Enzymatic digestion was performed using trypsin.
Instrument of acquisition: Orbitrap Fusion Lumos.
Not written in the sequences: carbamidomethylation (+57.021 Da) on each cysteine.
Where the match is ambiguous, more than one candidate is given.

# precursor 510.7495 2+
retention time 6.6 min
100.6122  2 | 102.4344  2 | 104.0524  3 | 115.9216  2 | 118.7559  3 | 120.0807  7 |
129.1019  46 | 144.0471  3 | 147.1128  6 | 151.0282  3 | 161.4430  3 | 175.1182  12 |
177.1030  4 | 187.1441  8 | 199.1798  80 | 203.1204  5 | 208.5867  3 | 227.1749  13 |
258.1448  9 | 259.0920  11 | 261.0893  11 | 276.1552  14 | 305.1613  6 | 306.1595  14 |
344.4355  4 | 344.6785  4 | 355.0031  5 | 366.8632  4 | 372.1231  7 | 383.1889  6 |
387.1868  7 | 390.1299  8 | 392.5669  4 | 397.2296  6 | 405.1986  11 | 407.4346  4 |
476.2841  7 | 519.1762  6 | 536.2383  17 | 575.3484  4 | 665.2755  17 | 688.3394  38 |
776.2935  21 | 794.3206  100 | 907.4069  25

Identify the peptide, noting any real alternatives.
LIEEMEEK
Conf.: almost certain, 99%

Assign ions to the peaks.
104.0524 is imm M, 129.1019 is y1-H2O, 147.1128 is y1, 199.1798 is a2, 227.1749 is b2, 258.1448 is y2-H2O, 259.0920 is int EE, 261.0893 is int EM, 276.1552 is y2, 372.1231 is int EEM-H2O, 387.1868 is y3-H2O, 390.1299 is int EEM, 405.1986 is y3, 519.1762 is int EEME, 536.2383 is y4, 665.2755 is y5, 794.3206 is y6, 907.4069 is y7

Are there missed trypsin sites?
Zero.

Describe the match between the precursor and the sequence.
The deviation from the calculated m/z of 510.7495 is -0.1 ppm.

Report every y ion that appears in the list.
y1, y2, y3, y4, y5, y6 and y7.